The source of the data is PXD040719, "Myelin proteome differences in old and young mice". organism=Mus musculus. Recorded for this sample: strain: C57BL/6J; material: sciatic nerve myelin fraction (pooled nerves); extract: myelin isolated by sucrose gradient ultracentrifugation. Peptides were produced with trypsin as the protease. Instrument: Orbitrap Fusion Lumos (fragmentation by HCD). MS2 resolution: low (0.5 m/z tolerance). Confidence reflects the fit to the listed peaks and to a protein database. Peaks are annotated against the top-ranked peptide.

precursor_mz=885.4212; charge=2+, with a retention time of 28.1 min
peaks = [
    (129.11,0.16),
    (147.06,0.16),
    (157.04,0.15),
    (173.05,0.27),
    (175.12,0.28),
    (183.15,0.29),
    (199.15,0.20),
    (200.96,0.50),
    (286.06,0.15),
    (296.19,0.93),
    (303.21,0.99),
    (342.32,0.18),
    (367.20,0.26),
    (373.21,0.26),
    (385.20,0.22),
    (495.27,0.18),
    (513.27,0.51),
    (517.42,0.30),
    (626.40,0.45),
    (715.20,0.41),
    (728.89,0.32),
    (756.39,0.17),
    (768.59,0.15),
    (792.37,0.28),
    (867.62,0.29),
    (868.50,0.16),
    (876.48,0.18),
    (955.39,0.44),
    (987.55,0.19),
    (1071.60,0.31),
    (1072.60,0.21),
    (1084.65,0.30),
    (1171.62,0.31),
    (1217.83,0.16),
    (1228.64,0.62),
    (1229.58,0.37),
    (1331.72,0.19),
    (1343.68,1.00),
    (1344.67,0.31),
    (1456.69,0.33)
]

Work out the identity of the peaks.
175.12 (y1); 303.21 (y2); 517.42 (y4); 792.37 (y7); 955.39 (y8); 1084.65 (y9); 1171.62 (y10); 1228.64 (y11); 1343.68 (y12); 1456.69 (y13); 728.89 (y13²⁺); 200.96 (b2); 157.04 (y1-H2O); 183.15 (b2-H2O); 296.19 (b3-H2O); 173.05 (a2); 286.06 (a3 or y2-NH3); 876.48 (prec-H2O²⁺); 1229.58 (y11 M+1); 1344.67 (y12 M+1)

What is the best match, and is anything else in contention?
VTLLDGSEYGCDVDKR
Estimated confidence: near certain

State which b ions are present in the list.
b2.

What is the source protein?
Band 4.1-like protein 3 (Epb41l3, Q9WV92), residues 122 to 137 (other genes whose proteins hold it: 1).